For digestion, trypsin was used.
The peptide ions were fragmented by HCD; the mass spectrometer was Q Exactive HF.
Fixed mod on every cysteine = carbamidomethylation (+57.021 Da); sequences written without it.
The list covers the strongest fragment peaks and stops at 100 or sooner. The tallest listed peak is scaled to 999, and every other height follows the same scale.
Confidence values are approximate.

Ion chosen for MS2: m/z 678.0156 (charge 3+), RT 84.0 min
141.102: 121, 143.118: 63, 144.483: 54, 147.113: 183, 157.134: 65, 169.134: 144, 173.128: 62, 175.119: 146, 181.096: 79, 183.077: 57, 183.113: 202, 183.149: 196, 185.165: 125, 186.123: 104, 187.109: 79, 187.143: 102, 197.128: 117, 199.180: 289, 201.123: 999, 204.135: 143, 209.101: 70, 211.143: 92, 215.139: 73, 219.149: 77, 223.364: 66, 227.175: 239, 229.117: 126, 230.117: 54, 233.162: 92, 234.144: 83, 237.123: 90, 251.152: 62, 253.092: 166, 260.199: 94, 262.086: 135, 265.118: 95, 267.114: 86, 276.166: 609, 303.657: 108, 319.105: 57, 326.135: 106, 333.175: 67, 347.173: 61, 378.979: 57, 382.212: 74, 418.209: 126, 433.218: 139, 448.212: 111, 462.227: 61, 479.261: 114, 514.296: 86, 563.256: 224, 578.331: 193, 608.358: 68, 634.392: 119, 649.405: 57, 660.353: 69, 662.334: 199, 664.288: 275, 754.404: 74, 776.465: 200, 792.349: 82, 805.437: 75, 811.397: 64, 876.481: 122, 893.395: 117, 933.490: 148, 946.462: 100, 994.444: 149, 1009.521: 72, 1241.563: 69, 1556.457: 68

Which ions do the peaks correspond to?
147.113 = y(1); 204.135 = y(2); 333.175 = y(3); 462.227 = y(4); 563.256 = y(5); 662.334 = y(6); 876.481 = y(8); 933.490 = y(9); 197.128 = b(2); 578.331 = b(6); 776.465 = b(8); 186.123 = y(2)-H2O; 187.109 = y(2)-NH3; 276.166 = b(3)-H2O; 448.212 = b(5)-NH3; 169.134 = a(2); 319.105 = int. CGT; 479.261 = int. PPNGL

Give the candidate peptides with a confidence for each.
VPPNGLVVYCGTIVTEEGK (confidence 99%)